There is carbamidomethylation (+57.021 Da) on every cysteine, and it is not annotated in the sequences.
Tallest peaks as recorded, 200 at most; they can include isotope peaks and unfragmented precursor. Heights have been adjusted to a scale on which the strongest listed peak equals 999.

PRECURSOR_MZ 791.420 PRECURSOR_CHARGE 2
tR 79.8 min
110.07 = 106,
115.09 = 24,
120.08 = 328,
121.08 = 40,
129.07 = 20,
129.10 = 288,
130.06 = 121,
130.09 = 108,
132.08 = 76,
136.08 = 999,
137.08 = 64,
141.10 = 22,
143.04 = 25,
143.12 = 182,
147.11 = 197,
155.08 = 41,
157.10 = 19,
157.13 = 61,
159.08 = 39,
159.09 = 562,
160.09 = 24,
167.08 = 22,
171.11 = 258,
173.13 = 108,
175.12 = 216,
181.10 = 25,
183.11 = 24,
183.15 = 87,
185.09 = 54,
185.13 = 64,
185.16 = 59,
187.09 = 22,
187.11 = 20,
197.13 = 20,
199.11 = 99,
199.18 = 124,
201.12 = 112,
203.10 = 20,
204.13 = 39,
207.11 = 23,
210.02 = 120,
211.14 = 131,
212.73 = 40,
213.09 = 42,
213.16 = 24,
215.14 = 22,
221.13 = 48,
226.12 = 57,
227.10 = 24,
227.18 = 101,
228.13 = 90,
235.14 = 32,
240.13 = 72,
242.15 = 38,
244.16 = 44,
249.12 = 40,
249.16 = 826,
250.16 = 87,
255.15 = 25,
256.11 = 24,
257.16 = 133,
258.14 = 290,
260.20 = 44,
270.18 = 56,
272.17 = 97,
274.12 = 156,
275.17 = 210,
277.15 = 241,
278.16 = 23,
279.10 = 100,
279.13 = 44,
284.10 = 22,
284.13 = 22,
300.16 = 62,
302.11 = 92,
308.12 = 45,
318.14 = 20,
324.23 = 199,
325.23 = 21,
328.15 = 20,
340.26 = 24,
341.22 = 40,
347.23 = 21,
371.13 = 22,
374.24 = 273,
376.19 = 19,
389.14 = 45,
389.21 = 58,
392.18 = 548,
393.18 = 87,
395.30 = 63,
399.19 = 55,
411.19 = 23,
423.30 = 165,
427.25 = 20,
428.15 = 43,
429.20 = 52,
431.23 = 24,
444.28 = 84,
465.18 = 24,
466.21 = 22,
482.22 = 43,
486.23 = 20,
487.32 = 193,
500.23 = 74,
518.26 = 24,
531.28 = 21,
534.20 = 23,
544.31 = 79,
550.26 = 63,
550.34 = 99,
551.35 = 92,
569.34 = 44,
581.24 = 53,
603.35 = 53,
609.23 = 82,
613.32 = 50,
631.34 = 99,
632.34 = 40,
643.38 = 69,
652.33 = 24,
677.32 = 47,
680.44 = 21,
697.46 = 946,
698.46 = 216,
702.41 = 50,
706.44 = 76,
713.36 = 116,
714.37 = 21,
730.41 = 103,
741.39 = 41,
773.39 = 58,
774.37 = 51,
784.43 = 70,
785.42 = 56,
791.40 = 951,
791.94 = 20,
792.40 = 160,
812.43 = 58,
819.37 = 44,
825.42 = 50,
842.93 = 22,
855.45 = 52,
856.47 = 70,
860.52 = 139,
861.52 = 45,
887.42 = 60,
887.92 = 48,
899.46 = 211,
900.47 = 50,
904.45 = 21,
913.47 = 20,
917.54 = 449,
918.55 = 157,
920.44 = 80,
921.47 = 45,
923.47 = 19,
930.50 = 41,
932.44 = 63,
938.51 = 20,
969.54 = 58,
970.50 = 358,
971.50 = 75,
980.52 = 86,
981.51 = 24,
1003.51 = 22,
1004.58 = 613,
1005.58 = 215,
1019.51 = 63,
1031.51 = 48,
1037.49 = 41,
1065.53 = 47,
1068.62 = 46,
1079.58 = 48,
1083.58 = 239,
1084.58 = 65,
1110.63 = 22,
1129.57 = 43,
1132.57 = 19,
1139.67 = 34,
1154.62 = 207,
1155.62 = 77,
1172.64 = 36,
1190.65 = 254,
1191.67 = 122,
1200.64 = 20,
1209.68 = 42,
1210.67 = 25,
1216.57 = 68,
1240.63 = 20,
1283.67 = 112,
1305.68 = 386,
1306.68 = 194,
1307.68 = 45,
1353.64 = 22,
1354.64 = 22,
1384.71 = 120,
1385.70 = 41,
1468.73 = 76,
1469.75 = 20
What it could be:
* IYN[Deamidated]WSGYPLLVQK 99%
Formula: C77H112N16O20; Theoretical neutral mass: 1580.8239 Da; Bond coverage: 11 of 12; Organism: Homo sapiens
Annotated peaks: y1 = 147.11; y2 = 275.17; y3 = 374.24; y4 = 487.32; y6 = 697.46; y7 = 860.52; y8 = 917.54; y9 = 1004.58; y10 = 1190.65; y11 = 1305.68; y12 = 1468.73; b2 = 277.15; b3 = 392.18; y1-18 = 129.10; y1-17 = 130.09; y2-18 = 257.16; y2-17 = 258.14; y6-17 = 680.44; y10-18 = 1172.64; a2 = 249.16; int. PL-28 = 183.15; int. LV-28 = 185.16; int. LL-28 = 199.18; int. PL = 211.14; int. LV = 213.16; int. LL = 227.18; int. VQ = 228.13; int. WS-18 = 256.11; int. WS = 274.12; int. YN[Deamidated] = 279.10; int. SGY = 308.12; int. GYP = 318.14; int. PLL = 324.23; int. LVQ = 341.22; int. N[Deamidated]WS-18 = 371.13; int. N[Deamidated]WS = 389.14; int. PLLV = 423.30; int. GYPL = 431.23; int. YN[Deamidated]W = 465.18; int. PLLVQ = 551.35; Imm-Y = 136.08; Imm-W = 159.09; Imm-Y 13C = 137.08; Imm-W 13C = 160.09; a2 13C = 250.16; b2 13C = 278.16; b3 13C = 393.18; y6 13C = 698.46; y7 13C = 861.52; y8 13C = 918.55; y9 13C = 1005.58; y11 13C = 1306.68; y11 13C2 = 1307.68; y12 13C = 1469.75

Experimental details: Biological source: Homo sapiens. Recorded for this sample: material: lung tissue; clinical group: lung adenocarcinoma tumor; method: nanoLC-MS/MS, Q Exactive Plus, data-dependent, label-free. Peptides were produced with trypsin as the protease. Fragmentation was carried out by HCD.